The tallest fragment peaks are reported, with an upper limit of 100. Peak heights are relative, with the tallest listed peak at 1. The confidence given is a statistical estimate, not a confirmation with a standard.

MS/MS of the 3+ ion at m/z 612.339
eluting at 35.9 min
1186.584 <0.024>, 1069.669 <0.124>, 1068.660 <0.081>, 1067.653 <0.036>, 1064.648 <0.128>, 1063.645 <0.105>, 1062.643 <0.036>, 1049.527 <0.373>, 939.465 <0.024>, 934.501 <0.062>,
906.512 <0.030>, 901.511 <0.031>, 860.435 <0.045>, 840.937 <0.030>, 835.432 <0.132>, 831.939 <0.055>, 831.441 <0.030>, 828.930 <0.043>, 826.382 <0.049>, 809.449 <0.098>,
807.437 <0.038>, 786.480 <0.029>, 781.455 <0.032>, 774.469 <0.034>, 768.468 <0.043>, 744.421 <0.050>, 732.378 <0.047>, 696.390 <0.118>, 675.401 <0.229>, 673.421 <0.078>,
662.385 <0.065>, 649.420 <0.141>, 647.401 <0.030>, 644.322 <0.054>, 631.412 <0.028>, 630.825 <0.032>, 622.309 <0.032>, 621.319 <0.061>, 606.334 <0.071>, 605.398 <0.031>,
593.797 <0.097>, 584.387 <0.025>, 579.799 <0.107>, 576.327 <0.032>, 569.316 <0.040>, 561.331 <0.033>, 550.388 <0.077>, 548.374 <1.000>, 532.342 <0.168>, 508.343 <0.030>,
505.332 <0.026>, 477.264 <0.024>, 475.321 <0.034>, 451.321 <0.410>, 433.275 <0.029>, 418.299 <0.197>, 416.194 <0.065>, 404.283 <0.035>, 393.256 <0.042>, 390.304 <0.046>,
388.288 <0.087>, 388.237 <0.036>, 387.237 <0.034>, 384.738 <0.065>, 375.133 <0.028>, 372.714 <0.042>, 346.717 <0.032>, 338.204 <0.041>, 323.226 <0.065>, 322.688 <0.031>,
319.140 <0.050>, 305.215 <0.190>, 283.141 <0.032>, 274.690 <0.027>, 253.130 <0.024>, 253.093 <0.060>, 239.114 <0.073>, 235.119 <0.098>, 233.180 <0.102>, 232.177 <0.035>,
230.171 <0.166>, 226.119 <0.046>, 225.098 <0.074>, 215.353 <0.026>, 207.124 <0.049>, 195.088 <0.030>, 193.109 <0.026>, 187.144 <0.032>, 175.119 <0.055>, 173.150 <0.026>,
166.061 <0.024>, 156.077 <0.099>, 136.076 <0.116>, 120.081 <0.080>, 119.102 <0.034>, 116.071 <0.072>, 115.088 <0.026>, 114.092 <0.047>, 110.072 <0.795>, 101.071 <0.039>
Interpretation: [TMTpro]-LNE[Methyl]C[Carbamidomethyl]VDHTPK[TMTpro]
Match probability: 90%
Monoisotopic mass: 1833.9904 Da
Matched intensity: 54%
Source protein: Glutathione S-transferase omega-1 (GSTO1, P78417)
Species: Homo sapiens
What each peak is: 110.072 [imm(H)]; 225.098 [int(DH-CO)]; 239.114 [int(HT)]; 253.093 [int(DH)]; 274.690 [y2(2+)]; 305.215 [tag ion]; 375.133 [int(C[Carbamidomethyl]VD)]; 384.738 [y4-H2O(2+)]; 390.304 [a1]; 418.299 [b1]; 451.321 [y1]; 532.342 [b2]; 548.374 [y2]; 593.797 [b7(2+)]; 606.334 [precursor-H2O(3+)]; 631.412 [y3-H2O]; 644.322 [b8(2+)]; 647.401 [a3]; 649.420 [y3]; 675.401 [b3]; 768.468 [y4-H2O]; 786.480 [y4]; 807.437 [a4]; 835.432 [b4]; 901.511 [y5]; 934.501 [b5]; 1049.527 [b6]; 1186.584 [b7]

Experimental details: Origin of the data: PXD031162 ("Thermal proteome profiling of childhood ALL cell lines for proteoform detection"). The sample analysed here came from Homo sapiens. Experimental condition: material: cells; health: childhood B cell precursor acute lymphoblastic leukemia; extract: soluble protein after heat treatment; fraction: 55. Proteolysis: trypsin. Instrument and fragmentation method: Q Exactive HF, HCD.